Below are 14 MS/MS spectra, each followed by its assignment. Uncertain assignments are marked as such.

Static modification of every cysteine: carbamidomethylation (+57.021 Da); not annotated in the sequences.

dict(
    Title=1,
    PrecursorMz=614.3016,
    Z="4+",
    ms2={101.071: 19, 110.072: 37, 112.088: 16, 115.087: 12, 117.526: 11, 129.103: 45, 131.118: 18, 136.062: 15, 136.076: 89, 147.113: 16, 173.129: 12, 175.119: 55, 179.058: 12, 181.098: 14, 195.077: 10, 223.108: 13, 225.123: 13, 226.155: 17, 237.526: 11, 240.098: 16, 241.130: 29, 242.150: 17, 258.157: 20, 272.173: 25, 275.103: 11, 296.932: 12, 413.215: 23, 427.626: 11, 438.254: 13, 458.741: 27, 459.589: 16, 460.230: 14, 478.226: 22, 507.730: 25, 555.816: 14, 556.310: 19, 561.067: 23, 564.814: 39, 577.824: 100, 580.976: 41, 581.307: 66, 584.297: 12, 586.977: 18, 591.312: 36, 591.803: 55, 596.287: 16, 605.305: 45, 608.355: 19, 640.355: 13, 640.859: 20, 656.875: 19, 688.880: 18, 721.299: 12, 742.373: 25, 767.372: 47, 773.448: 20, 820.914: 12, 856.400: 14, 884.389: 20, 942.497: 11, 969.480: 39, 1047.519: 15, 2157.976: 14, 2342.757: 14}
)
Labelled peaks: none
Candidates: unassigned

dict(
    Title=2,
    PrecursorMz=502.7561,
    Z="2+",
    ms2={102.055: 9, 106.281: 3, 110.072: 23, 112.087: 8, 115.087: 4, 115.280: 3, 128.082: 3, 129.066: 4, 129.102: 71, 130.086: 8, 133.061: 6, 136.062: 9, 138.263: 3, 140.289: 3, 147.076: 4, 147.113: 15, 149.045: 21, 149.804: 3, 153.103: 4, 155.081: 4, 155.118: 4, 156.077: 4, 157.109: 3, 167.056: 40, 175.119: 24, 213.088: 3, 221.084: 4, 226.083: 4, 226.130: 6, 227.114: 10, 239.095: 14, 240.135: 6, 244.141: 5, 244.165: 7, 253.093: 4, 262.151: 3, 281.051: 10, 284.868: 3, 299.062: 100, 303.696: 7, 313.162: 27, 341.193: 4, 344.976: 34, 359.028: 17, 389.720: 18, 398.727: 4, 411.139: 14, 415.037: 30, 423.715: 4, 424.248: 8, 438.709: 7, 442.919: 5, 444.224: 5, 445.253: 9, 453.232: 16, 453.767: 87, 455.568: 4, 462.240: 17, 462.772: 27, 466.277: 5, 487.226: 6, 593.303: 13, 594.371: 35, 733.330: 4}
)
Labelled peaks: none
Candidates: no peptide assigned

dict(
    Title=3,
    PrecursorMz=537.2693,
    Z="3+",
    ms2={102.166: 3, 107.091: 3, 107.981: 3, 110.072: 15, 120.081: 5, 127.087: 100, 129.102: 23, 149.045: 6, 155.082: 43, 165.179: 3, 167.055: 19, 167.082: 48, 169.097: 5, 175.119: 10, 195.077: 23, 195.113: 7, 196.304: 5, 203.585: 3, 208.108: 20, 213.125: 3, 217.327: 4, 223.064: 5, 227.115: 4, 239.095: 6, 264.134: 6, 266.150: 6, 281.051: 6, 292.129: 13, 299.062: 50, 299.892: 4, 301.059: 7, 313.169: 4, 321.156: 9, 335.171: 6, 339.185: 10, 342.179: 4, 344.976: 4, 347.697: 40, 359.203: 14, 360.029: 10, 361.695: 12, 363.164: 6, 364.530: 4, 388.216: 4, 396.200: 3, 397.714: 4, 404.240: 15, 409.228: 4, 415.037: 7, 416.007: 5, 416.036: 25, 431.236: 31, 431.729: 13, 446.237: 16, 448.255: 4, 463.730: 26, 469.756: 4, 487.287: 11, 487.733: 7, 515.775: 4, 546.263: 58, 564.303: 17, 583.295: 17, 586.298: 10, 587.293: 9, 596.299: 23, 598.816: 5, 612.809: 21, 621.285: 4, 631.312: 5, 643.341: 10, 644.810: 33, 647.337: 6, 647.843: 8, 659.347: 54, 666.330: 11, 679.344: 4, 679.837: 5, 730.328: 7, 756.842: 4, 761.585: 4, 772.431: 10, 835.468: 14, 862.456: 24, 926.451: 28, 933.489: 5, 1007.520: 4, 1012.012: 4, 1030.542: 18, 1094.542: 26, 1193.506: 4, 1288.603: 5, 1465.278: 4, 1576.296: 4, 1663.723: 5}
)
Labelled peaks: y1 +R at 175.12, y3 +QQ at 431.24, y4 +D at 546.26, y5 +L at 659.35, y6 +L at 772.43, b4 at 388.22, b5 +V at 487.29, y8-H3PO4++ at 469.76, b2-NH3 at 213.13, b7-H3PO4 at 643.34
Candidates:
- KTSAVSS(+79.97)PLLDQQR - 90%
- KTSAVS(+79.97)SPLLDQQR - 5%
Precursor error: -0.7 ppm
Matched intensity: 16%

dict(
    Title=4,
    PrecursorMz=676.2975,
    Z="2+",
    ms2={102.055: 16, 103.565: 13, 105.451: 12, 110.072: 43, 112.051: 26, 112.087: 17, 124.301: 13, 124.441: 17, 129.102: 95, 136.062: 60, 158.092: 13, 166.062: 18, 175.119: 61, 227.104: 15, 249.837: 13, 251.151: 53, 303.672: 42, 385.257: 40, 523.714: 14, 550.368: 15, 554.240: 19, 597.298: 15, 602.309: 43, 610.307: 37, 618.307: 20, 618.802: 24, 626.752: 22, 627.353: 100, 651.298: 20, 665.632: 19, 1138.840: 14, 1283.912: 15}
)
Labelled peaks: none
Candidates: unidentified

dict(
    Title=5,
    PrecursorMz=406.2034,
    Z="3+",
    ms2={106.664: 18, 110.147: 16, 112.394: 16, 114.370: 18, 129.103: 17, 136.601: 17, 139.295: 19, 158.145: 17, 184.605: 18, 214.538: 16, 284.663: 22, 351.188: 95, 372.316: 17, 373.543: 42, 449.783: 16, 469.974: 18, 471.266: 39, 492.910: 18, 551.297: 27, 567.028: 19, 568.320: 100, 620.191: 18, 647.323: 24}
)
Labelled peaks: none
Candidates: none found

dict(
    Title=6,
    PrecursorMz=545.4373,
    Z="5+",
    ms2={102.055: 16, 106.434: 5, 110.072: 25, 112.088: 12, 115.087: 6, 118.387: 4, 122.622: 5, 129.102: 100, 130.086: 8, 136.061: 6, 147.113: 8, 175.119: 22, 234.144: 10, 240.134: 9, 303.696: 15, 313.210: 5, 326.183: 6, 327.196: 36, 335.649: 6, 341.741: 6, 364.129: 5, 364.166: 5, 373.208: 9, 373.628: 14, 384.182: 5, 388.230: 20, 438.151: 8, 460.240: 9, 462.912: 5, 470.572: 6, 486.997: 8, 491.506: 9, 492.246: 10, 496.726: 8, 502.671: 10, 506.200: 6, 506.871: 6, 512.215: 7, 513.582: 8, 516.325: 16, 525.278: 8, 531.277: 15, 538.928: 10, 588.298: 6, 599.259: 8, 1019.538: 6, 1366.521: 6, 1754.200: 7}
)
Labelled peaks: none
Candidates: unidentified

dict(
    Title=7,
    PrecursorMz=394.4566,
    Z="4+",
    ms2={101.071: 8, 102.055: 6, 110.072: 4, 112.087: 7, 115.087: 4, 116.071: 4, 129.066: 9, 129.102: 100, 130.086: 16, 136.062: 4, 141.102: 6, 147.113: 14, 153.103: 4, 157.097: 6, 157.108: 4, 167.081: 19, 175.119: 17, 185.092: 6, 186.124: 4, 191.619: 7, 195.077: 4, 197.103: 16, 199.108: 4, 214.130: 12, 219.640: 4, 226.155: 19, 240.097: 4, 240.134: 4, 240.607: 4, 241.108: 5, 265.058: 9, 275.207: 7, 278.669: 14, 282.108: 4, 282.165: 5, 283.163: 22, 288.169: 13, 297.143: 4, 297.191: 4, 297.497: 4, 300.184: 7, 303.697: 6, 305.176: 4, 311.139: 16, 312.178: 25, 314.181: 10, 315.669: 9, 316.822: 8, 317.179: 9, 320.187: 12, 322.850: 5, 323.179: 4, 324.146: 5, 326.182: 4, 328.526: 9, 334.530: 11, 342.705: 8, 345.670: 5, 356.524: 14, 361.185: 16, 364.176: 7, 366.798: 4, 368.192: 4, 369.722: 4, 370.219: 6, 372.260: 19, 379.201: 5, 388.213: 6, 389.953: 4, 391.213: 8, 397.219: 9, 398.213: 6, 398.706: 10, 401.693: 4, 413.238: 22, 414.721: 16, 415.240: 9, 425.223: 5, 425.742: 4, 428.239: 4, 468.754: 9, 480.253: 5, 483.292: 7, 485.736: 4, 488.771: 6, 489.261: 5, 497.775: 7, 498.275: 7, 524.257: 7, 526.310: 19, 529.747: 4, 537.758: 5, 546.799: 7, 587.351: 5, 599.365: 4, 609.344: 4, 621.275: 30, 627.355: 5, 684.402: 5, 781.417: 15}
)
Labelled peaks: y1 +K at 147.11, y2 +K at 275.21, y3 +P at 372.26, y5 +SQ at 587.35, y6 +P at 684.40, y6++ at 342.71, y8+++ +PS(+79.97) at 316.82, b2 +GR at 214.13, b4 +PS at 398.21, b5 +K at 526.31, b6 +T at 627.36, b6++ at 314.18, y1-H2O at 129.10, y1-NH3 at 130.09, y4-NH3 at 483.29, y8-H3PO4++ at 425.74, b2-NH3 at 197.10, b6-H2O at 609.34, b6-H2O++ at 305.18, b8-H3PO4++ at 397.22, b10-H3PO4++ at 489.26, a4 at 370.22, a6 at 599.37, precursor-H2O++++ at 389.95, SKT internal at 317.18, imm(Q) at 101.07, imm(R-NH3) at 112.09
Candidates:
- GRPSKTPS(+79.97)PSQPKK - 95%
Precursor error: -0.3 ppm
Matched intensity: 35%

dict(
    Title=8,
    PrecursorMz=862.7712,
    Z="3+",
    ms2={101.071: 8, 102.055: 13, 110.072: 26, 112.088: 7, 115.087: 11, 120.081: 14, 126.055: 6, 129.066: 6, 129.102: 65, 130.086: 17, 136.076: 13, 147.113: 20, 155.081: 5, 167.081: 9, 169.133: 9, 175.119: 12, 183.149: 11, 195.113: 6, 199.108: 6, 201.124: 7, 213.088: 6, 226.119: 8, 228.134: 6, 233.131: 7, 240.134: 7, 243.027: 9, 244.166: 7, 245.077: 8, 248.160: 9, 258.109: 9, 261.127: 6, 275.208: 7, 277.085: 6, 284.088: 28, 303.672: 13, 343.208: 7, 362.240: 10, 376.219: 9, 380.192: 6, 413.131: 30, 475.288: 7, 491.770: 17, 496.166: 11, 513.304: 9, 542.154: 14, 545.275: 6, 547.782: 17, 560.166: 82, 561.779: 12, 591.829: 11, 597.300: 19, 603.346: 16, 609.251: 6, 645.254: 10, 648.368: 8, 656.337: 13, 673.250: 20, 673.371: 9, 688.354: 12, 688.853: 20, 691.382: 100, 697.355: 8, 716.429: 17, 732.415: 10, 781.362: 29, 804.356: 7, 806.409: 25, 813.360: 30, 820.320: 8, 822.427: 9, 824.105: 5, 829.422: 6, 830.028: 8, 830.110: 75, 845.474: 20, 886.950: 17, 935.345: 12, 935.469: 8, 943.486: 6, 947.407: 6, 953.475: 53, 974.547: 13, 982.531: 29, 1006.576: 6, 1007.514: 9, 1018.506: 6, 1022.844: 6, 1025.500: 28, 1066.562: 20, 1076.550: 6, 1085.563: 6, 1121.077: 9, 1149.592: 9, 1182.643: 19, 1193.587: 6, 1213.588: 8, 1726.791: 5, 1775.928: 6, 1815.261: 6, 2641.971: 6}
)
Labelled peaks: y1 +K at 147.11, y2 +T at 248.16, y4 +GA at 376.22, y5 +V at 475.29, y7 +GA at 603.35, y8 +I at 716.43, y9 +E at 845.47, y10 +H at 982.53, y10++ at 491.77, y12 +SI at 1182.64, y12++ at 591.83, y13++ +I at 648.37, y15++ +PA at 732.42, b3 +SVR at 343.21, b6 +PTD at 656.34, y1-H2O at 129.10, y1-NH3 at 130.09, b10-H3PO4 at 1025.50, b11-H3PO4++ at 561.78, b12-H3PO4 at 1193.59, b12-H3PO4++ at 597.30, b14-H3PO4++ at 697.36, b16-H3PO4++ at 822.43, b17-H3PO4++ at 886.95, b18-H3PO4++ at 943.49, b20-H3PO4++ at 1007.51, b22-H3PO4++ at 1085.56, b23-H3PO4++ at 1121.08, precursor-H3PO4+++ at 830.11, GAV internal at 228.13, IHE internal at 380.19, imm(E) at 102.06, imm(H) at 110.07, imm(R-NH3) at 112.09
Candidates:
- SVRPTDSNVS(+79.97)PAISIHEIGAVGATK - 90%
- SVRPTDS(+79.97)NVSPAISIHEIGAVGATK - 10%
Precursor error: +2.6 ppm
Matched intensity: 38%

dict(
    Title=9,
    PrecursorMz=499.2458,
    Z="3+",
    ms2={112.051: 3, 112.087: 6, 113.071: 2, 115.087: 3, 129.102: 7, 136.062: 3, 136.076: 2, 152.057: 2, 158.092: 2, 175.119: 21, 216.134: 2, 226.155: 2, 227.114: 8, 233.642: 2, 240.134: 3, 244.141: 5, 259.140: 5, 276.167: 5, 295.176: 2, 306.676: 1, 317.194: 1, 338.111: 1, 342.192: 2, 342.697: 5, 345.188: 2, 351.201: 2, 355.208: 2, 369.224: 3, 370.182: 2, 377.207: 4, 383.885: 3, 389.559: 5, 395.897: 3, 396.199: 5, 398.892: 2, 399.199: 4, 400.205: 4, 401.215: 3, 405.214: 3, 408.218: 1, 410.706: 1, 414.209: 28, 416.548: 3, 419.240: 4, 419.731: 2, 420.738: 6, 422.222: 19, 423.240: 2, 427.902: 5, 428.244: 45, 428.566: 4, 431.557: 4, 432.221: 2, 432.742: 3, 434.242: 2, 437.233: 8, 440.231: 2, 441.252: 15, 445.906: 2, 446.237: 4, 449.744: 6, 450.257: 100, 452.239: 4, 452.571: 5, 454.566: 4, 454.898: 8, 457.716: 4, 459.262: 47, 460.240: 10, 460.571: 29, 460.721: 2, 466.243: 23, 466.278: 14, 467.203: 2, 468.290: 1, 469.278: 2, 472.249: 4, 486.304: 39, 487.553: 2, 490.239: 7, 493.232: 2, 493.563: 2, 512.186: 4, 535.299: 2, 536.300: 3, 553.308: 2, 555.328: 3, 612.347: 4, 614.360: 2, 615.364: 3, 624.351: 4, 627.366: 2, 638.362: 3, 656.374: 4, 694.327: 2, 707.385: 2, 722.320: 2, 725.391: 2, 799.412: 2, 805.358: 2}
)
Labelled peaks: none
Candidates: none found

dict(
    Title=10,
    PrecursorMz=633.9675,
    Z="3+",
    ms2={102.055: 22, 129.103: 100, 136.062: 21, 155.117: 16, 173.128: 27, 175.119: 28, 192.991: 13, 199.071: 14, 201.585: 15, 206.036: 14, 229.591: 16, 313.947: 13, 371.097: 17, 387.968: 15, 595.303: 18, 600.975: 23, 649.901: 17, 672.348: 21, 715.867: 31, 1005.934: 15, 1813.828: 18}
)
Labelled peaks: none
Candidates: not identified

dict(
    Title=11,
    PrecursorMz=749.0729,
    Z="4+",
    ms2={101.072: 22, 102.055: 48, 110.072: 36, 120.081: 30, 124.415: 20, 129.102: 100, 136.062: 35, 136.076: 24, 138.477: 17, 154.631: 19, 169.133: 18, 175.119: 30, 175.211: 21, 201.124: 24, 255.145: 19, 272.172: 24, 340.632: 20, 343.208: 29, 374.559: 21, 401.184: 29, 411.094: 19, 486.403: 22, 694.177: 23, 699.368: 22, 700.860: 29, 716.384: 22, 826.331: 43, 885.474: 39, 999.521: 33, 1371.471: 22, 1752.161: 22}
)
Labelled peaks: none
Candidates: unassigned

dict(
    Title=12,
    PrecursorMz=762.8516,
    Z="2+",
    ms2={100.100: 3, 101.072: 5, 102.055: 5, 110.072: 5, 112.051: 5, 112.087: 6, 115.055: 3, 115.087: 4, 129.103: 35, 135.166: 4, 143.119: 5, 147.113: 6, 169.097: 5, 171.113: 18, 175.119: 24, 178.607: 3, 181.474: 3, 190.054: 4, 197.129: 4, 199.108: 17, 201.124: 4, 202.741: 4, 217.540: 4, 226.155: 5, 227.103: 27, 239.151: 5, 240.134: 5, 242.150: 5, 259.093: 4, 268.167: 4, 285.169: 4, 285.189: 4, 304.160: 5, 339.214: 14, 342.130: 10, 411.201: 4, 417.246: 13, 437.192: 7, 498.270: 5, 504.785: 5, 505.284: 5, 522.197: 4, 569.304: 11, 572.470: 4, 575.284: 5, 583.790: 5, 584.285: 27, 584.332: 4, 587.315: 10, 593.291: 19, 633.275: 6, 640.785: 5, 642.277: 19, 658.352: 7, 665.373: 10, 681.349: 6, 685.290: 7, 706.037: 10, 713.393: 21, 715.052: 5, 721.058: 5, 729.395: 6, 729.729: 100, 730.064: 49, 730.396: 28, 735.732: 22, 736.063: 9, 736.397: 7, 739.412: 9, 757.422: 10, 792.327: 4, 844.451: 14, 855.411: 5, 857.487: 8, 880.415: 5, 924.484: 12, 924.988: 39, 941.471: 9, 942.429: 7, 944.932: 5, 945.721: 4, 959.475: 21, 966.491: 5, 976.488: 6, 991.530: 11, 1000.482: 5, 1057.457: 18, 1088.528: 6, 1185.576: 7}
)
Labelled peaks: none
Candidates: unidentified

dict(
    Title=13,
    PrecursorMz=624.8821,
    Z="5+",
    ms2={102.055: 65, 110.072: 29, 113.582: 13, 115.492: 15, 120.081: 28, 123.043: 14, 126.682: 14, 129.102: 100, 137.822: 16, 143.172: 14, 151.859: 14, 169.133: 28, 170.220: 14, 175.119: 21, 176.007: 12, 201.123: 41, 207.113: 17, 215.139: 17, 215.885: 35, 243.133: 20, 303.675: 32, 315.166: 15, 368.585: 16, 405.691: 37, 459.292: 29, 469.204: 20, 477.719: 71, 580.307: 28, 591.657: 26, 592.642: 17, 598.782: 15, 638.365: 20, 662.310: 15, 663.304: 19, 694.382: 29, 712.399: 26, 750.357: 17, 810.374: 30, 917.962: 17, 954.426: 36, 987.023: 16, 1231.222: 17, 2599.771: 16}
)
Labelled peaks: none
Candidates: unidentified

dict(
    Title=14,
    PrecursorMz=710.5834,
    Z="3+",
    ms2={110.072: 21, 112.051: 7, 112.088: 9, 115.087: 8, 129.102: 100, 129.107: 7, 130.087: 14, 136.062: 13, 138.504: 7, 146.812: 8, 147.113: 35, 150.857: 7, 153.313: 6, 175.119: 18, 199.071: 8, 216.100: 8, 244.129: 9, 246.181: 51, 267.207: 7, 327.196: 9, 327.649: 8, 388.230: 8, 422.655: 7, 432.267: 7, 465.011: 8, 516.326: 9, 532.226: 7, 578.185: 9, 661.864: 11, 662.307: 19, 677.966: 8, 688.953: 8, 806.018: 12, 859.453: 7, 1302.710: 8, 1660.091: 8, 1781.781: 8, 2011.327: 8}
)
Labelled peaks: none
Candidates: not identified

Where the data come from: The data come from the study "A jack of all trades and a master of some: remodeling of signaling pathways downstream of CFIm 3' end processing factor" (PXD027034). Biological source: Homo sapiens. Tandem mass spectra were obtained on Q Exactive HF.